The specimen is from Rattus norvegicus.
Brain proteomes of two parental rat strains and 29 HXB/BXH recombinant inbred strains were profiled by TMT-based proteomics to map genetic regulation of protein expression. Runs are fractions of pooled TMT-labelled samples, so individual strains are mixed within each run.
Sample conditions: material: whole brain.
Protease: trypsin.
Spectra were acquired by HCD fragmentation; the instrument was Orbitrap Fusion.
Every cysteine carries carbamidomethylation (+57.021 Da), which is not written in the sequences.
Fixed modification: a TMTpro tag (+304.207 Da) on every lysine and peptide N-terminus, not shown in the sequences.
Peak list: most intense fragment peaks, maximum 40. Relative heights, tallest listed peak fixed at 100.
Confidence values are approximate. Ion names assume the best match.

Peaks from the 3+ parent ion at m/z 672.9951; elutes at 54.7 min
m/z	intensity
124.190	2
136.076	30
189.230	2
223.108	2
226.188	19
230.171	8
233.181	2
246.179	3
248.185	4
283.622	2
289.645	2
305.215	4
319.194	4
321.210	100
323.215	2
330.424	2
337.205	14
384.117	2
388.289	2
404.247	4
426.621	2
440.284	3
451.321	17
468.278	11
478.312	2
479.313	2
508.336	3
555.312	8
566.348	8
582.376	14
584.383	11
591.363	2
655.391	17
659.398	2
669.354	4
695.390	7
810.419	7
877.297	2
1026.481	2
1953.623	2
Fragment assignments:
451.321 → y1+
566.348 → y2+
695.390 → y3+
810.419 → y4+
468.278 → b1+
555.312 → b2+
669.354 → b3+
1026.481 → b8-H2O+
440.284 → a1+
136.076 → immonium Y
305.215 → intact tag
Possible peptides:
- YSNSSGGSYDEDK, confident
Modifications: only the fixed ones | Calculated monoisotopic mass: 2015.9569 Da | Error: +3.2 ppm | Explained intensity: 30% | Residues the ladder does not order: S4-Y9